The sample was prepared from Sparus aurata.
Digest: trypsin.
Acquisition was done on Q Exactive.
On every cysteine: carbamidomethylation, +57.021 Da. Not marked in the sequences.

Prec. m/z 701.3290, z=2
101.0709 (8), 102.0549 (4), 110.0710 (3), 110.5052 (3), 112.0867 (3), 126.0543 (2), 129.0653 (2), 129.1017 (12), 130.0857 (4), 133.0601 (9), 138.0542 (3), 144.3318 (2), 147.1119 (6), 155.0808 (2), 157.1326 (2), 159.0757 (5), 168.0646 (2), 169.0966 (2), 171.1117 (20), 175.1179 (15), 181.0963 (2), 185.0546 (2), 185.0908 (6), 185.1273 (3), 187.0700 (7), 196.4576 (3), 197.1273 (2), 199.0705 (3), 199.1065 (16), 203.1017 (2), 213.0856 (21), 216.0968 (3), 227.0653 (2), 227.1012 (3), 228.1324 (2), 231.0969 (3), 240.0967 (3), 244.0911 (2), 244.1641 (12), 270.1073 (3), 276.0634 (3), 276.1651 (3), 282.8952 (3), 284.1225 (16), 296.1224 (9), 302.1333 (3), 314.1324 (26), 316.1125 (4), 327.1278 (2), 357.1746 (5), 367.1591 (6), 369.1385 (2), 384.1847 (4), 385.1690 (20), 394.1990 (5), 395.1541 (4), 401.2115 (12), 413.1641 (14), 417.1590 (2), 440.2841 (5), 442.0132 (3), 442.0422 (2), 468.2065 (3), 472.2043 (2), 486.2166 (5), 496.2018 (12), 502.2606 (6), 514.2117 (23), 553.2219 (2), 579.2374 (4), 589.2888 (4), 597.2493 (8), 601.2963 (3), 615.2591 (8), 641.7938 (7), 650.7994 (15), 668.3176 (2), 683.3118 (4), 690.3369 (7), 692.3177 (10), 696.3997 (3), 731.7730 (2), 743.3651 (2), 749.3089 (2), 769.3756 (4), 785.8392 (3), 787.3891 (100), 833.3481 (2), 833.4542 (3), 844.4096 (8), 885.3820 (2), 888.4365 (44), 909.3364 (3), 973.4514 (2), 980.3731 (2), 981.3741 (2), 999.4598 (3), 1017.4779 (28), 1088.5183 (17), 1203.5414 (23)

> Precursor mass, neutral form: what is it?
By the relation M = (m/z − 1.00728) × 2, M is 1400.643 Da.

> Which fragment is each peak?
y1 +R: 175.1179
y3 +PE: 401.2115
y4 +T: 502.2606
y5 +S: 589.2888
y6 +T: 690.3369
y7 +P: 787.3891
y7++: 394.1990
y8 +T: 888.4365
y9 +E: 1017.4779
y10 +A: 1088.5183
y11 +D: 1203.5414
y12++ +P: 650.7994
b2 +TP: 199.1065
b3 +D: 314.1324
b4 +A: 385.1690
b5 +E: 514.2117
b6 +T: 615.2591
y3-NH3: 384.1847
y7-H2O: 769.3756
y9-H2O: 999.4598
y12-H2O++: 641.7938
b2-H2O: 181.0963
b3-H2O: 296.1224
b4-H2O: 367.1591
b5-H2O: 496.2018
b6-H2O: 597.2493
a2: 171.1117
a4: 357.1746
a5: 486.2166
parent-H2O++: 692.3177
DA-CO internal: 159.0757
PD-CO internal: 185.0908
DA internal: 187.0700
ET-CO internal: 203.1017
PD internal: 213.0856
PE internal: 227.1012
ET internal: 231.0969
PDA internal: 284.1225
AET internal: 302.1333
DAE internal: 316.1125
PDAE internal: 413.1641
DAET internal: 417.1590
imm(E): 102.0549
imm(R-NH3): 112.0867

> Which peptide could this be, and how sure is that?
- TPDAETPTSTPER, 0.99